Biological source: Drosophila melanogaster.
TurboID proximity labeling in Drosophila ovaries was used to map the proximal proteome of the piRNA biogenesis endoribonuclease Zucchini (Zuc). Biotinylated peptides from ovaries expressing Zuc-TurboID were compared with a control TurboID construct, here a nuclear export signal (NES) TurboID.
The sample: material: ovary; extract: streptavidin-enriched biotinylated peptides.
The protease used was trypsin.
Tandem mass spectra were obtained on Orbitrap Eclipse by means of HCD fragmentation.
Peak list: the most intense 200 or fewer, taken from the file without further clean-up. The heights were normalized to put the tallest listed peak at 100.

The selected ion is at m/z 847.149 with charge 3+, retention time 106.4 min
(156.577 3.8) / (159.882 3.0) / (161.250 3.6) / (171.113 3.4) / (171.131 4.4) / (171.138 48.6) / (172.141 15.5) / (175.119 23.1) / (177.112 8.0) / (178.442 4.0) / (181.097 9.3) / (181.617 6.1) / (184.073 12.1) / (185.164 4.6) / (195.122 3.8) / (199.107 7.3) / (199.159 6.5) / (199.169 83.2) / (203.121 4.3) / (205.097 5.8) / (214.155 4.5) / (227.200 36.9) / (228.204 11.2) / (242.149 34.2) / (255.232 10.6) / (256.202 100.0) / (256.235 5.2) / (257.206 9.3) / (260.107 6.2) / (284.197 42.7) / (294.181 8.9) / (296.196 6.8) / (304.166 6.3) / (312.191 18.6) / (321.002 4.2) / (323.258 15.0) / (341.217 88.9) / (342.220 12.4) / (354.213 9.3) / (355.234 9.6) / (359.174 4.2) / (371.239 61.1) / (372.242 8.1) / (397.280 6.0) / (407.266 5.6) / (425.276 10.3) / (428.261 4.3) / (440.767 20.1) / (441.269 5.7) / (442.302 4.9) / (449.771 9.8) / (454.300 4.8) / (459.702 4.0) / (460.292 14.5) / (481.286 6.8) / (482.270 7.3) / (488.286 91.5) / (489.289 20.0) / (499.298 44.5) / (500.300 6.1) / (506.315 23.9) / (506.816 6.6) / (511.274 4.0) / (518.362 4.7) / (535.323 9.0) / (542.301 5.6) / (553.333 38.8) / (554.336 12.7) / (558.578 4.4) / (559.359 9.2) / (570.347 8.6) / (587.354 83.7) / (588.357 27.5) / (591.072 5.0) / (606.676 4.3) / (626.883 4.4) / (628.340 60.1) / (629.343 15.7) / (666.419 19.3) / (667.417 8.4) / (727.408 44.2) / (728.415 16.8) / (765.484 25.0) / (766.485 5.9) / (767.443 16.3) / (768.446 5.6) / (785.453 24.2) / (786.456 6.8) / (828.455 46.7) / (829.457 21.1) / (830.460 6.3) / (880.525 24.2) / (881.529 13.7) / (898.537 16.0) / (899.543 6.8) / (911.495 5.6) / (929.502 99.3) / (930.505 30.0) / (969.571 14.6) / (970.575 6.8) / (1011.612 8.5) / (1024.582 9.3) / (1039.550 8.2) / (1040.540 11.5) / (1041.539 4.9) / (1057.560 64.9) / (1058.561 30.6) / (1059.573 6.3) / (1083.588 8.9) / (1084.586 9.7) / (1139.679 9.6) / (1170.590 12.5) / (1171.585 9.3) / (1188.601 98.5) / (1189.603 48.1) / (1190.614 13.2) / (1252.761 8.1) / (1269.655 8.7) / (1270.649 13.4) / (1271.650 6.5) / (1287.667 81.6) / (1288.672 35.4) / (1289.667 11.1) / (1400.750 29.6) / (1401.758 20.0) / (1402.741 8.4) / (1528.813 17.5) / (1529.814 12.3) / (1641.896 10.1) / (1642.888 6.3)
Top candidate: [+57.0215]-IIGFVPTILQIVMQTTVEQPVR
ID confidence: more likely than not
Not ruled out: none close
Annotation:
171.113 → b(1)
175.119 → y(1)
181.097 → internal PT-H2O
199.107 → internal PT
205.097 → internal GF
214.155 → internal LQ-CO
242.149 → internal LQ
256.202 → a(2)
257.206 → a(2) M+1
260.107 → internal MQ
284.197 → b(2)
294.181 → internal PTI-H2O
304.166 → internal GFV
312.191 → internal PTI
341.217 → b(3)
342.220 → b(3) M+1
354.213 → y(3)-NH3
355.234 → internal ILQ
359.174 → internal VMQ
371.239 → y(3)
372.242 → y(3) M+1
425.276 → internal PTIL
454.300 → internal LQIV
460.292 → a(4)
481.286 → y(4)-H2O
482.270 → y(4)-NH3
488.286 → b(4)
489.289 → b(4) M+1
499.298 → y(4)
500.300 → y(4) M+1
553.333 → internal PTILQ
554.336 → internal PTILQ M+1
559.359 → a(5)
587.354 → b(5)
588.357 → b(5) M+1
628.340 → y(5)
629.343 → y(5) M+1
666.419 → internal PTILQI
667.417 → internal PTILQI M+1
727.408 → y(6)
728.415 → y(6) M+1
767.443 → b(7)-H2O
768.446 → b(7)-H2O M+1
785.453 → b(7)
786.456 → b(7) M+1
828.455 → y(7)
829.457 → y(7) M+1
830.460 → y(7) M+2
880.525 → b(8)-H2O
881.529 → b(8)-H2O M+1
898.537 → b(8)
899.543 → b(8) M+1
911.495 → y(8)-H2O
929.502 → y(8)
930.505 → y(8) M+1
1011.612 → b(9)
1039.550 → y(9)-H2O
1040.540 → y(9)-NH3
1041.539 → y(9)-NH3 M+1
1057.560 → y(9)
1058.561 → y(9) M+1
1059.573 → y(9) M+2
1139.679 → b(10)
1170.590 → y(10)-H2O
1171.585 → y(10)-H2O M+1
1188.601 → y(10)
1189.603 → y(10) M+1
1190.614 → y(10) M+2
1252.761 → b(11)
1269.655 → y(11)-H2O
1270.649 → y(11)-NH3
1271.650 → y(11)-NH3 M+1
1287.667 → y(11)
1288.672 → y(11) M+1
1289.667 → y(11) M+2
1400.750 → y(12)
1401.758 → y(12) M+1
1528.813 → y(13)
1529.814 → y(13) M+1
1641.896 → y(14)
1642.888 → y(14) M+1